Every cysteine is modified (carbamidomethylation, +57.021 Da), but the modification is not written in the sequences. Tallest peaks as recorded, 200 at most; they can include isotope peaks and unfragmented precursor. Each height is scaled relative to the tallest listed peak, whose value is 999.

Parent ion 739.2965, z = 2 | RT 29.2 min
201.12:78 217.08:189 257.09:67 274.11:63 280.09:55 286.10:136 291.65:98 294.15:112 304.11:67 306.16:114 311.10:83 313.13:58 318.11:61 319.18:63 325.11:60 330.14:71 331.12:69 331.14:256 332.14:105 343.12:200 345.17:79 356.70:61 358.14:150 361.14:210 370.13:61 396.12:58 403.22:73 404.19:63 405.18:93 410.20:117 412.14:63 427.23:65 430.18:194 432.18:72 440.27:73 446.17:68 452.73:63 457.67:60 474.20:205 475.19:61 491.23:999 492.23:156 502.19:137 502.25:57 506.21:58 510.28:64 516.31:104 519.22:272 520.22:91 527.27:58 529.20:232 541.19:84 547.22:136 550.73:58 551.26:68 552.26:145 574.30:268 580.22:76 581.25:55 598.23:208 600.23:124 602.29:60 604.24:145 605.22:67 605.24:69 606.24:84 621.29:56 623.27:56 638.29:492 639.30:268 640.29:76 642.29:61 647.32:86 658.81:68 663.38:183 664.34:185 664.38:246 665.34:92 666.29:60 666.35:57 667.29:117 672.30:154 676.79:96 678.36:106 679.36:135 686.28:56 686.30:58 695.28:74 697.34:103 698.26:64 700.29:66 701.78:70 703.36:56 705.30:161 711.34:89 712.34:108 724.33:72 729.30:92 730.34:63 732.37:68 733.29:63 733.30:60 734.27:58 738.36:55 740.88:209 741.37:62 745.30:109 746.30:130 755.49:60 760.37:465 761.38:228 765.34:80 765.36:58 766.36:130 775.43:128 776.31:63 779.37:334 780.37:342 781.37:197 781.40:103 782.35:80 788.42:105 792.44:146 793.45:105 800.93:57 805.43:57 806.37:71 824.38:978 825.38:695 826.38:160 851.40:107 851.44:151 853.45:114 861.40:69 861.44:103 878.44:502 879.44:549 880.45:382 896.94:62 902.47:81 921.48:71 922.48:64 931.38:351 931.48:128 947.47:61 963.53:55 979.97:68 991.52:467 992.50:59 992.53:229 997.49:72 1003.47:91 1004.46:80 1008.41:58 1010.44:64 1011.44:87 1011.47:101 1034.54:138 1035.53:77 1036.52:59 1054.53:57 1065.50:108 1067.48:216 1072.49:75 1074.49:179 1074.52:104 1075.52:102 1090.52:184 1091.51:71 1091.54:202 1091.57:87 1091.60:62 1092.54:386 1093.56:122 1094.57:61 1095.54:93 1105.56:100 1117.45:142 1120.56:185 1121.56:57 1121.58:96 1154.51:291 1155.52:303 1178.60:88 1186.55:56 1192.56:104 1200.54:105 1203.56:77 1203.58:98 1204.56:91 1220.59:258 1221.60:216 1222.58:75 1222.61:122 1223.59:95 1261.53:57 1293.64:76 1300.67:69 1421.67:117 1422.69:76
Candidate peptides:
  SESGWWFCQM(diox)K: 40%
  something unlisted: 60%
Observed mass: 1476.578 Da
Fragment annotation:
931.38,y6
519.22,a5
529.20,b5-18
361.14,b4
598.23,y4
343.12,b4-18
217.08,b2
705.30,a6
1117.45,y7
547.22,b5
286.10,b3-18
745.30,y5
520.22,a5 iso1
580.22,y4-18
304.11,b3
733.29,b6
457.67,y6-17^2
550.73,y7-17^2
1261.53,y9

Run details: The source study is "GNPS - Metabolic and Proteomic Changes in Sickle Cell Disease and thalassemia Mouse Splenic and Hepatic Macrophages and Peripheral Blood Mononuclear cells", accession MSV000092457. The sample was obtained from Mus musculus. Digestion was done with trypsin. The peptides were measured on timsTOF Pro 2.